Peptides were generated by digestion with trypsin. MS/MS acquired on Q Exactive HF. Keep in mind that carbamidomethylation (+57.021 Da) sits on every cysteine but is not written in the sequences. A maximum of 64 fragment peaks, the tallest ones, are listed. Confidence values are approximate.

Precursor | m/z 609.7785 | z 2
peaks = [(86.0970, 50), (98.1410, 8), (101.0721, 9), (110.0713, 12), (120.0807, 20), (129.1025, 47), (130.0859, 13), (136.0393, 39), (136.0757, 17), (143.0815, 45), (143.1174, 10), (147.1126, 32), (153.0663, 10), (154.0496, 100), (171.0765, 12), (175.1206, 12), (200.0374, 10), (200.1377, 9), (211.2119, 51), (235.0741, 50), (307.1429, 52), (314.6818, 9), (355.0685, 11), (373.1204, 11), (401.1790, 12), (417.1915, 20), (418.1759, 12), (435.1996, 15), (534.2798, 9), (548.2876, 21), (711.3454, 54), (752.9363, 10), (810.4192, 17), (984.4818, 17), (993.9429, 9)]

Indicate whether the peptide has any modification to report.
Yes, the peptide carries oxidation on M2.

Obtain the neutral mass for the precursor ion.
1217.542 Da, the result of (m/z minus 1.00728) times 2.

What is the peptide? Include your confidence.
  SM[+15.9949]SSVYLQCK - confident, 99%

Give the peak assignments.
86.10 → L/I immonium
101.07 → Q immonium
129.10 → y1-H2O
130.09 → y1-NH3
136.08 → Y immonium
147.11 → y1
171.08 → b2-CH4SO
235.07 → b2
307.14 → y2
417.19 → y3-H2O
418.18 → y3-NH3
435.20 → y3
548.29 → y4
711.35 → y5
810.42 → y6
984.48 → y8

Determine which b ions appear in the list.
b2.